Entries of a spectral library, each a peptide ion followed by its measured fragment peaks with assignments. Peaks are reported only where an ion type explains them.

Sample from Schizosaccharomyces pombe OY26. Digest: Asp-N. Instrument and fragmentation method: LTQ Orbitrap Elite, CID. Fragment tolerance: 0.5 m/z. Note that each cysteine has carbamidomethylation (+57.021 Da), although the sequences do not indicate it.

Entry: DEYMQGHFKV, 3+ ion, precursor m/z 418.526
217.04 11 a2
245.06 9 b2
294.45 4 y5++
358.27 5 y6++
423.79 7 y7++
505.45 100 y8++
587.39 2 y5
Assignment confidence: 99%

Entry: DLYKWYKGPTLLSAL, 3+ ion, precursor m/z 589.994
683.50 9 b11++
740.07 17 b12++
774.62 30 b13-H2O++
783.64 22 b13++
819.18 100 b14++
Assignment confidence: 99%